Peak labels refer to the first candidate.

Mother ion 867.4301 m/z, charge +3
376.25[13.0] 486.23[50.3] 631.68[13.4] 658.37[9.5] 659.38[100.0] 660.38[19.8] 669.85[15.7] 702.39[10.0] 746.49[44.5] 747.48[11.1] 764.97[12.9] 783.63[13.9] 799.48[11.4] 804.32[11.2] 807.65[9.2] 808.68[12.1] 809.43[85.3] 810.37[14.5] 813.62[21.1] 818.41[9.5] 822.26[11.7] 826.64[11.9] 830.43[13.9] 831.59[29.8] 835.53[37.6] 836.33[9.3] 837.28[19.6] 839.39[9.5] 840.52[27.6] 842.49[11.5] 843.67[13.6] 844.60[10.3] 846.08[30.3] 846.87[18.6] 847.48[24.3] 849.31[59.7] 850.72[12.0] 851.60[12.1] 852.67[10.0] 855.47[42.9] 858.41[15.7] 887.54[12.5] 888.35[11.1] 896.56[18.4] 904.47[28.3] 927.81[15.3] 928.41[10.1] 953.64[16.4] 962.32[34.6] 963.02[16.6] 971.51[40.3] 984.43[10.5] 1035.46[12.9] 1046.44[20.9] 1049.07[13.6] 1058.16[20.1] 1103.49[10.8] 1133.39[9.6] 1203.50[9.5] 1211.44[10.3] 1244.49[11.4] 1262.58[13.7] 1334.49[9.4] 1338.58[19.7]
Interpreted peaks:
659.38  y4
809.43  b5
849.31  b13²⁺
486.23  b2
746.49  y5
971.51  b16²⁺
962.32  b16-H2O²⁺
904.47  y7
847.48  y6
1046.44  b18-H2O²⁺
1058.16  y18²⁺
660.38  y4 isotope
1338.58  b9
896.56  y15²⁺
810.37  b5 isotope
830.43  y6-NH3
783.63  y13²⁺
1262.58  y11
376.25  y1
1035.46  b7
887.54  y15-H2O²⁺ or y7-NH3
747.48  y5 isotope
928.41  b15²⁺
Suggested sequence: (tmt)-QQPPEPEW(kyn)IGDGEGTSPADK(tmt)
Estimated probability: 40%
Also possible: another sequence or form (60%)
Precursor neutral mass: 2599.268 Da

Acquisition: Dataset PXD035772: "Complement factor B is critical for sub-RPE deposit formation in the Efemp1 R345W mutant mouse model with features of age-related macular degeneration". Source species: Mus musculus. Protease: trypsin. MS instrument: Orbitrap Fusion Lumos | fragmentation: CID. MS2 resolution: low (0.5 m/z tolerance).